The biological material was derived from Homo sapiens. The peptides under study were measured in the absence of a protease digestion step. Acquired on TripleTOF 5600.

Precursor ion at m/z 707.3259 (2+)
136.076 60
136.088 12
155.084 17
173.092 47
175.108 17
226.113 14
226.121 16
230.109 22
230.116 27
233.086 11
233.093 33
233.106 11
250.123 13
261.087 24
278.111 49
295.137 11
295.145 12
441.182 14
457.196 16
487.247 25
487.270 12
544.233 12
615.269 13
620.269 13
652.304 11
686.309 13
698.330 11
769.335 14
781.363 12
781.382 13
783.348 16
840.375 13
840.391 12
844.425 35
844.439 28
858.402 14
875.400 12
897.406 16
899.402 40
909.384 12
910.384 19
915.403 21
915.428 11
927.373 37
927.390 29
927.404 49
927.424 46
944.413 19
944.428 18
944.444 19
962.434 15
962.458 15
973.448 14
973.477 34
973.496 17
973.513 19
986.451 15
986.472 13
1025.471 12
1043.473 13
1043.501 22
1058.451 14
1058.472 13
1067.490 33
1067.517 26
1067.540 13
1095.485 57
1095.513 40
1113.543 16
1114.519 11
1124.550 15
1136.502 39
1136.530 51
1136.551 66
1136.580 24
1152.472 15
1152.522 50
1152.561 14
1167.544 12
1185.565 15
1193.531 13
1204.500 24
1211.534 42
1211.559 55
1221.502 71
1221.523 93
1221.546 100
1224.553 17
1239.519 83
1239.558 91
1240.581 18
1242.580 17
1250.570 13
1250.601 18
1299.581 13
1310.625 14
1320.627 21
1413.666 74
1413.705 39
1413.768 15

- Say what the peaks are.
  m/z 136.08: imm. Y
m/z 175.11: y2
m/z 250.12: a2
m/z 261.09: b2-NH3
m/z 278.11: b2
m/z 441.18: b3
m/z 487.25: y6
m/z 620.27: b12++
m/z 698.33: prec-H2O++
m/z 783.35: b6
m/z 840.38: b7
m/z 844.43: y10
m/z 899.40: a8
m/z 909.38: b8-H2O
m/z 910.38: b8-NH3
m/z 927.39: b8
m/z 973.48: y11
m/z 1067.49: a10
m/z 1095.49: b10
m/z 1136.53: y12
m/z 1152.52: b11
m/z 1221.52: b12-H2O
m/z 1239.56: b12
m/z 1250.57: y13

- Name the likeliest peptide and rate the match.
  YNYEGRGSPAGSVG
Confidence: high

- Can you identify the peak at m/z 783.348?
  The peak at m/z 783.348 is assigned to b6, which represents the first 6 residues (YNYEGR), charge 1+.

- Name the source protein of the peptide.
  Desmocollin-3 (DSC3, Q14574), residues 852 to 865.

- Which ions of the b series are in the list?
  b2, b3, b6, b7, b8, b10, b11 and b12.

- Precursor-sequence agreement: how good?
  Since the calculated m/z is 707.3233, the error works out to +3.7 ppm.